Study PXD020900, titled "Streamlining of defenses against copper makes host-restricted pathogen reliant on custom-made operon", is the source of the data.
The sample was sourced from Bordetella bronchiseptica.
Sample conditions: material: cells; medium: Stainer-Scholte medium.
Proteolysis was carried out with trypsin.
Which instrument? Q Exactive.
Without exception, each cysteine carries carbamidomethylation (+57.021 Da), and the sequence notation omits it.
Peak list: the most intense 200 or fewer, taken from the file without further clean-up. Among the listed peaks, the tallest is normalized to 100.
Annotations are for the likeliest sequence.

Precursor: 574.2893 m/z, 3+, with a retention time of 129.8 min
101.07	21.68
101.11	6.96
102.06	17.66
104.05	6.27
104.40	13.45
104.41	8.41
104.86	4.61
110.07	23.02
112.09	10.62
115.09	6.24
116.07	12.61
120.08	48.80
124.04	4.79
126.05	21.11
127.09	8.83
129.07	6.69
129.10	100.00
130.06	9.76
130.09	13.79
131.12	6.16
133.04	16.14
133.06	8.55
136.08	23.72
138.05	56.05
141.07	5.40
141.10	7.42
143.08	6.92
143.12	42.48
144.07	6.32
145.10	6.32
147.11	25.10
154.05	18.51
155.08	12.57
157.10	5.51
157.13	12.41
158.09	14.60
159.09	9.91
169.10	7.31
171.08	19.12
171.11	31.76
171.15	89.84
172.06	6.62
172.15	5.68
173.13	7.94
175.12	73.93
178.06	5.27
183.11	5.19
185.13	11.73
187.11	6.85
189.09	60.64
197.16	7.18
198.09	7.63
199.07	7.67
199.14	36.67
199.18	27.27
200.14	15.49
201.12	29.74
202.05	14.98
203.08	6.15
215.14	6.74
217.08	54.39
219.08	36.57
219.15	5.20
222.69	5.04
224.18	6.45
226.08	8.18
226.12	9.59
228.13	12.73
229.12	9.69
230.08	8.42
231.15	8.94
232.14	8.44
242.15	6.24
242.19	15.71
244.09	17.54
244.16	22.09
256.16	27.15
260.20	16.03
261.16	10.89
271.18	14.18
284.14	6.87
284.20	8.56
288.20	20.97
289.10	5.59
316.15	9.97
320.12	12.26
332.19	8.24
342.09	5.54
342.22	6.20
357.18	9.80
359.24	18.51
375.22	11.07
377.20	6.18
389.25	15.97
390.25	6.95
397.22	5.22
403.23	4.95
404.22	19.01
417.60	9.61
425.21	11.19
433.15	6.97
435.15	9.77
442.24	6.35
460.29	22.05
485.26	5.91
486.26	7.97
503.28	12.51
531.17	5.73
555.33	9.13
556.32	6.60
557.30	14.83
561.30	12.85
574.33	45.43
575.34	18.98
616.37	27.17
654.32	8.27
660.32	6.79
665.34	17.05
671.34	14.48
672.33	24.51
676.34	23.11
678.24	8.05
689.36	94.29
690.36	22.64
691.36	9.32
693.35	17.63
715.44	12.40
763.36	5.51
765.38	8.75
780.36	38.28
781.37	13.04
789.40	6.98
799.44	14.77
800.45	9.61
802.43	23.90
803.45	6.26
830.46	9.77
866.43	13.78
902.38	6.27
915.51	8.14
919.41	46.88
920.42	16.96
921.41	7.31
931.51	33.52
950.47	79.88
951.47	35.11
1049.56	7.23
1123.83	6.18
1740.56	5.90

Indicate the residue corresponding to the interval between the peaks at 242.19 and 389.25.
Between the peaks lies a gap of 147.06, matching phenylalanine (F), for which the residue mass is 147.07.

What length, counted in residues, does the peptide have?
15 amino acid residues.

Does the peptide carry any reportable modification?
Nope.

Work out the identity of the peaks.
175.12 = y1; 288.20 = y2; 359.24 = y3; 460.29 = y4; 689.36 = y6; 242.19 = b2; 389.25 = b3; 561.30 = b5; 919.41 = b8; 158.09 = y1-NH3; 271.18 = y2-NH3; 556.32 = y5-H2O; 557.30 = y5-NH3; 671.34 = y6-H2O; 672.33 = y6-NH3; 224.18 = b2-H2O; 902.38 = b8-NH3; 101.11 = a1; 320.12 = FGD internal; 357.18 = QDI internal; 435.15 = FGDD internal; 101.07 = imm. Q; 112.09 = imm. R-NH3; 120.08 = imm. F; 690.36 = y6 13C; 691.36 = y6 13C2; 920.42 = b8 13C; 921.41 = b8 13C2

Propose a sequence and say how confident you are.
1. KLFGDDQDIDNTALR 0.99

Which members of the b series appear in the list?
b2, b3, b5 and b8.

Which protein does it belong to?
Segregation and condensation protein B (scpB, A0ABR4R9G5), residues 28 to 42.

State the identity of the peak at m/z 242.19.
Ion: b2. m/z: 242.19. Corresponds to the first 2 residues (KL), charge 1+.